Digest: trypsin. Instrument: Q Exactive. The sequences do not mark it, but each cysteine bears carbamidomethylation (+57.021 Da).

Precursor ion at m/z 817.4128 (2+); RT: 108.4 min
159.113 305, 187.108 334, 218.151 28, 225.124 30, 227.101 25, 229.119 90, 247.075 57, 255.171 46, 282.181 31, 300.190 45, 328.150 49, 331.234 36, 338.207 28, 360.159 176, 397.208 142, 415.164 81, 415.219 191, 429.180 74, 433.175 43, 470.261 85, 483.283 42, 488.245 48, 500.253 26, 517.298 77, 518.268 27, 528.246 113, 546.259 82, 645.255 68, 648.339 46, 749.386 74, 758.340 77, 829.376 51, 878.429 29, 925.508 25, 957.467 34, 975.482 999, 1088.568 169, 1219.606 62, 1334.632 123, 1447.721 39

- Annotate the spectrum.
  218.15: y2
331.23: y3
517.30: y5
648.34: y6
749.39: y7
878.43: y8
975.48: y9
488.25: y9 2+
1088.57: y10
1219.61: y11
1334.63: y12
1447.72: y13
187.11: b2
300.19: b3
415.22: b4
546.26: b5
957.47: y9-H2O
282.18: b3-H2O
397.21: b4-H2O
528.25: b5-H2O
159.11: a2
518.27: a5
227.10: internal PE
229.12: internal ID
247.08: internal DM
328.15: internal PET
360.16: internal IDM
645.26: internal PETMGE

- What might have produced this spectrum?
  SVIDMLPETMGELAK, 0.99